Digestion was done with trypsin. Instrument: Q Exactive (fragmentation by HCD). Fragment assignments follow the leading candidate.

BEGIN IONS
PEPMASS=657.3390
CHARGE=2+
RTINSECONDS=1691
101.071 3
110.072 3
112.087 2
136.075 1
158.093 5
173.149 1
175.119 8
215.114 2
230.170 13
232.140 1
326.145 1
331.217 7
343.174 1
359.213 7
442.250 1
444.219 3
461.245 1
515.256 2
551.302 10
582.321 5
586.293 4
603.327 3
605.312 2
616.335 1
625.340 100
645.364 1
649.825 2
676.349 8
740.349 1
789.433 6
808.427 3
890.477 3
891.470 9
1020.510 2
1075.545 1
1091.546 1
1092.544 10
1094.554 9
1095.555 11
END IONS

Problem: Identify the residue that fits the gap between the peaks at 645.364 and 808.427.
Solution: The interval measures 163.063 and matches tyrosine (Y), residue mass 163.063.

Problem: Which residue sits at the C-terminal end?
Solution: It is arginine (R).

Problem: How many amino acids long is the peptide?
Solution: The peptide has 9 residues.

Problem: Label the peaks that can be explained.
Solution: [(625.34, "prec-CH4SO^2+"), (230.17, "intact tag"), (891.47, "y(8)-CH4SO"), (676.35, "b(4)-CH4SO"), (175.12, "y(1)"), (331.22, "a(1)"), (359.21, "b(1)"), (789.43, "b(5)-CH4SO"), (158.09, "y(1)-NH3"), (444.22, "y(4)-NH3"), (890.48, "b(6)-CH4SO"), (808.43, "y(7)"), (101.07, "Imm-Q"), (112.09, "Imm-R-NH3"), (215.11, "y(2)-NH3"), (605.31, "b(3)-CH4SO"), (442.25, "b(2)-CH4SO"), (645.36, "y(6)"), (740.35, "b(4)"), (232.14, "y(2)"), (136.08, "Imm-Y"), (461.25, "y(4)"), (343.17, "y(3)-NH3")]

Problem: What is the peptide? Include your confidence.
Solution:
1. (tmt)-EM(ox)YALTQGR (99%)

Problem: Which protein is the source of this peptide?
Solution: Dihydroorotate dehydrogenase (quinone), mitochondrial (Dhodh, Q63707), residues 318 to 326.

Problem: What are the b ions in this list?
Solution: b1 and b4.

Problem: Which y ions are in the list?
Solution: y1, y2, y4, y6 and y7.